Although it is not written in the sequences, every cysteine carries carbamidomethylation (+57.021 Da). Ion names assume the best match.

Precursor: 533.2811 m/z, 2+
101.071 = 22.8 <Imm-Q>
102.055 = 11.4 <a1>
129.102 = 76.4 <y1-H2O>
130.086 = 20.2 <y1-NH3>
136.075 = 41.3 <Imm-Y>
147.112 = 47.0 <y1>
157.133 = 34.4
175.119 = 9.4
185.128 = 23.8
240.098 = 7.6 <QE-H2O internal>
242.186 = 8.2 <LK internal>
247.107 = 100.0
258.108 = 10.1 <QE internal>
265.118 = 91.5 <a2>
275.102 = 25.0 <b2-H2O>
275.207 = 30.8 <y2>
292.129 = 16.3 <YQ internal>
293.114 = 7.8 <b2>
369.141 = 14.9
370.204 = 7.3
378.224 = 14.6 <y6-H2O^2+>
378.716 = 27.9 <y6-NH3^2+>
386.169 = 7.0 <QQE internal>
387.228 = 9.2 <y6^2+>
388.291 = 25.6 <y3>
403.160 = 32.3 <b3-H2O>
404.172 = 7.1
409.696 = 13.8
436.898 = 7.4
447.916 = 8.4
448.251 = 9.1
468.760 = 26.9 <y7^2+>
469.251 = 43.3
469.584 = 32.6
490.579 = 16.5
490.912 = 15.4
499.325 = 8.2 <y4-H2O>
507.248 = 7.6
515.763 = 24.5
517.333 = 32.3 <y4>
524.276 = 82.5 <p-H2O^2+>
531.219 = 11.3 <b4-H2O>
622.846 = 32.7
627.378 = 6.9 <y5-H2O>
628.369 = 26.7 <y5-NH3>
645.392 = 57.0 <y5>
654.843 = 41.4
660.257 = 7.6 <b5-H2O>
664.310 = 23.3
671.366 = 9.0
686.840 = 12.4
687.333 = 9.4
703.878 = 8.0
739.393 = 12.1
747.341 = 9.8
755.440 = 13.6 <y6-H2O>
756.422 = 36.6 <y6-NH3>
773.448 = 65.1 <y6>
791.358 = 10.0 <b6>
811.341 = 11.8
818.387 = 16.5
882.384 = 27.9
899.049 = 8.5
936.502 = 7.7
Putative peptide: EYQQELKK 99%
Mods: none
Bonds covered: 7 of 7
Organism: Homo sapiens
Observed mass: 1064.548 Da

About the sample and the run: organism=Homo sapiens. Proteins were digested with trypsin. Frag. method: HCD.